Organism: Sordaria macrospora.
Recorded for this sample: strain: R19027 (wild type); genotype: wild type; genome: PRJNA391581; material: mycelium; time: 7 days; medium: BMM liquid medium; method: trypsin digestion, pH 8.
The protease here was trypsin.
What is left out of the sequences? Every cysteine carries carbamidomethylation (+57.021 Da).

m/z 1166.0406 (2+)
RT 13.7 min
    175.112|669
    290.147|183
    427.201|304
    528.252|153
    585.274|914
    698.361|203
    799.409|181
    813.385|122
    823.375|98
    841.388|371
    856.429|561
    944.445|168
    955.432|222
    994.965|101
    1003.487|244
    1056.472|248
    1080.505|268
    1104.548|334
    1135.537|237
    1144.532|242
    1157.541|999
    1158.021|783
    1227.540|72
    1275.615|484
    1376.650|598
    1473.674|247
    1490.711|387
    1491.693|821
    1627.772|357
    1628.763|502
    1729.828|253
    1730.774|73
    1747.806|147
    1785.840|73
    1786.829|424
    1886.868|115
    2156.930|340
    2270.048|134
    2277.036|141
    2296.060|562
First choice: TAGNTTGTHNTGNTFGTIGTHDR
Estimated probability: 0.99
Modified residues: none
Monoisotopic mass: 2330.0636 Da
Error: +1.3 ppm
Bonds covered: 16 of 22
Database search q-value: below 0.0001
Species: Sordaria macrospora
Observed mass: 2330.067 Da
Stretches of unproven order: T1-T5, G7-T8, G12-N13
Assignments: 290.147 y2, 427.201 y3, 528.252 y4, 585.274 y5, 698.361 y6, 799.409 y7, 856.429 y8, 1003.487 y9, 1104.548 y10, 1275.615 y12, 1376.650 y13, 1490.711 y14, 1627.772 y15, 1785.840 y17, 1886.868 y18, 841.388 b9, 955.432 b10, 1056.472 b11, 1227.540 b13, 2156.930 b22, 1473.674 y14-17, 823.375 b9-18, 1786.829 b19-17, 944.445 b20-17^2+, 813.385 a9, 1157.541 precursor-17^2+, 1628.763 y15 isotope